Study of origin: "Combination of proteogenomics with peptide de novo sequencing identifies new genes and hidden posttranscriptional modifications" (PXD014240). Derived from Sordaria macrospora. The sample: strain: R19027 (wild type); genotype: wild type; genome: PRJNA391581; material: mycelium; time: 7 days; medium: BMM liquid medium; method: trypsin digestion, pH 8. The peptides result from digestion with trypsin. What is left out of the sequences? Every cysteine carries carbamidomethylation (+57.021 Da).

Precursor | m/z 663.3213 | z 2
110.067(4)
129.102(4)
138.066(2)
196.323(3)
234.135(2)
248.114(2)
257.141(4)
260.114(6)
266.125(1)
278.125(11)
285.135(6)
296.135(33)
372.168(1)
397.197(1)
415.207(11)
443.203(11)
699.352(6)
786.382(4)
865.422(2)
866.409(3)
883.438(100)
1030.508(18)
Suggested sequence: ASHFPSPNAANGR, probability 90%
Modifications: none | Error: +0.6 ppm | Share of listed intensity explained: 90% | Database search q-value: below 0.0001 | Protein match: Hsp70 protein (SMACR_08182, A0A8S8ZNT1) | Location: 630-642 | Measured neutral mass: 1324.628 Da | Residues the ladder does not order: A1-H3, P7-R13
Fragment assignments:
m/z 699.352: y7
m/z 786.382: y8
m/z 883.438: y9
m/z 1030.508: y10
m/z 296.135: b3
m/z 443.203: b4
m/z 865.422: y9-H2O
m/z 866.409: y9-NH3
m/z 278.125: b3-H2O
m/z 415.207: a4
m/z 257.141: int HF-CO
m/z 285.135: int HF
m/z 372.168: int SHF